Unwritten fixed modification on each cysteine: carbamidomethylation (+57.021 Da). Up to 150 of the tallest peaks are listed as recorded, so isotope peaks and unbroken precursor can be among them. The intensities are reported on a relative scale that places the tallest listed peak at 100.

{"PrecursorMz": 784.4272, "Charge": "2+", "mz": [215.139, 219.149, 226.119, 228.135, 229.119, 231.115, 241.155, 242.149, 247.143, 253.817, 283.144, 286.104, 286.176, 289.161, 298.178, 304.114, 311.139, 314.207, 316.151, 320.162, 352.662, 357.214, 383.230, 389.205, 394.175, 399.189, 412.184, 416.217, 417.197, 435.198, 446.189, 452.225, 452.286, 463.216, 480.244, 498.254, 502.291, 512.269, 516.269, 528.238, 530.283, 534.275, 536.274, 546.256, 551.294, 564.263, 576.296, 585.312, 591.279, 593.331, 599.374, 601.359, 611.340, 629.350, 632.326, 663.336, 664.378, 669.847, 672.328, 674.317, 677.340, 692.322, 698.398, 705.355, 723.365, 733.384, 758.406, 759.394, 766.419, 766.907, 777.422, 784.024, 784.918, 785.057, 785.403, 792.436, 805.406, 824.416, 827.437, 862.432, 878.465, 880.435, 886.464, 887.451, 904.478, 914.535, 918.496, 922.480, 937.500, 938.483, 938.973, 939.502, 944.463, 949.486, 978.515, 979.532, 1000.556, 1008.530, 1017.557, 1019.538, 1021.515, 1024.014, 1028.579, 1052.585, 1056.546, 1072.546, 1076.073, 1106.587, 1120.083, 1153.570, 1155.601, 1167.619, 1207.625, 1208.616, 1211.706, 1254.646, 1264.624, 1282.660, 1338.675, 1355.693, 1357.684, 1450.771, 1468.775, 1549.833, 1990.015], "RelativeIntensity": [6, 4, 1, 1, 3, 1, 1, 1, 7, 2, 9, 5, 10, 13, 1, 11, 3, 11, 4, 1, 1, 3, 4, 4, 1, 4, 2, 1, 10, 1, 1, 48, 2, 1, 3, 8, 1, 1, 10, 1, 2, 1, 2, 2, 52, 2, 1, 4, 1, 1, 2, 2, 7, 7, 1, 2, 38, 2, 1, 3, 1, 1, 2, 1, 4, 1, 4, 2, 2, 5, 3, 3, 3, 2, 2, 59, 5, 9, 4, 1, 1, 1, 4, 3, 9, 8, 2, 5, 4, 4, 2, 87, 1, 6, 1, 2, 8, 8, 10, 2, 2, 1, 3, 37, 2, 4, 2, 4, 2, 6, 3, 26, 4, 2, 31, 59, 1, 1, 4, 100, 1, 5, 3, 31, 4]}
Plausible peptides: {"VLTSDLFQIVYNR": "99%"}
Molecular formula: C72H114N18O21
Theoretical neutral mass: 1566.8406 Da
Bonds covered: 11 of 12
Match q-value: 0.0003
From protein: Dynein heavy chain, cytoplasmic (NEMVEDRAFT_v1g241316, A7RXA1)
Position in protein: 3858-3870
Peak identities:
- y(2) +NR, 289.161
- y(3) +Y, 452.225
- y(4) +V, 551.294
- y(5) +I, 664.378
- y(6) +Q, 792.436
- y(7) +F, 939.502
- y(8) +L, 1052.585
- y(9) +D, 1167.619
- y(10) +S, 1254.646
- y(11) +T, 1355.693
- y(12) +L, 1468.775
- b(3) +VLT, 314.207
- b(5) +SD, 516.269
- b(6) +L, 629.350
- b(8) +FQ, 904.478
- b(9) +I, 1017.557
- y(3)-NH3, 435.198
- y(7)-NH3, 922.480
- y(11)-NH3, 1338.675
- y(12)-H2O, 1450.771
- b(4)-H2O, 383.230
- b(5)-H2O, 498.254
- b(6)-H2O, 611.340
- b(7)-H2O, 758.406
- b(8)-H2O, 886.464
- b(8)-NH3, 887.451
- a(6), 601.359
- int(LT), 215.139
- int(DL), 229.119
- int(QI), 242.149
- int(TSD-H2O), 286.104
- int(TSD), 304.114
- int(SDL), 316.151
- int(LTSD), 417.197
- int(SDLF), 463.216

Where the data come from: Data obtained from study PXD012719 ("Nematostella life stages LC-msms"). Source species: Nematostella vectensis. The protease here was trypsin. Spectra were acquired on Q Exactive. Fragments with a clear isotope pattern were recalculated as singly charged ions.